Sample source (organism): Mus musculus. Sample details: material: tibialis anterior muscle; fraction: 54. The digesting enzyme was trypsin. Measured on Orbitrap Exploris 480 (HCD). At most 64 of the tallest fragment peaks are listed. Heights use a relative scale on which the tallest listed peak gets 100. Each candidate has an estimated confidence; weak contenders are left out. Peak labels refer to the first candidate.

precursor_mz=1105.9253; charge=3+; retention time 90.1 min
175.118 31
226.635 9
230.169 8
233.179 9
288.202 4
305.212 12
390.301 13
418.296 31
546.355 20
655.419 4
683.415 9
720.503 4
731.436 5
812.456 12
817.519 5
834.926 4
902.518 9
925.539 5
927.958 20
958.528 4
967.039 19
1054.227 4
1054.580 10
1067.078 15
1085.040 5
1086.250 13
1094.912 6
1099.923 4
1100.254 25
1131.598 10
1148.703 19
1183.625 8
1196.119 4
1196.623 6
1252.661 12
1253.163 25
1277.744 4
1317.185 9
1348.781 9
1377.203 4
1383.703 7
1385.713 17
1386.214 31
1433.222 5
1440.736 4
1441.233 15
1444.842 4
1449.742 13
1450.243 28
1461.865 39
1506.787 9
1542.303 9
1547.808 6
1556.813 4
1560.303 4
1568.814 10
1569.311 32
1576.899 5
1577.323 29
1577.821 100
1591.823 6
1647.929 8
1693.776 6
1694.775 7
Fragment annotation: 175.12 is y1 +R, 288.20 is y2 +L, 720.50 is y3 +K[TMTpro], 1148.70 is y7, 1277.74 is y8 +E, 1348.78 is y9 +A, 1461.87 is y10 +I, 731.44 is y10++, 1576.90 is y11 +D, 1647.93 is y12 +A, 902.52 is y13++ +R, 967.04 is y14++ +E, 1067.08 is y16++ +AE, 1131.60 is y17++ +E, 1196.12 is y18++ +E, 1252.66 is y19++ +L, 1317.19 is y20++ +E, 1385.71 is y21++ +H, 1449.74 is y22++ +Q, 418.30 is b1 +[TMTpro]-I, 546.36 is b2 +Q, 683.42 is b3 +H, 812.46 is b4 +E, 925.54 is b5 +L, 1054.58 is b6 +E, 1183.63 is b7 +E, 1383.70 is b9 +AE, 834.93 is b11++ +ER, 927.96 is b13++ +AD, 817.52 is y4-NH3, 1444.84 is y10-NH3, 958.53 is y14-NH3++, 1377.20 is y21-NH3++, 1440.74 is y22-H2O++, 1441.23 is y22-NH3++, 390.30 is a1, 655.42 is a3, 1099.92 is prec-H2O+++, 1100.25 is prec-NH3+++, 305.21 is cleaved tag, 1196.62 is y18++ 13C, 1253.16 is y19++ 13C, 1386.21 is y21++ 13C, 1450.24 is y22++ 13C
Top candidate: [TMTpro]-IQHELEEAEERADIAESQVNK[TMTpro]LR
Certainty: low, 50%
Close rivals: [TMTpro]-LQHELEEAEERADIAESQVNK[TMTpro]LR (low, 50%)
The I/L forms fit the peaks equally well.
Measured neutral mass: 3314.754 Da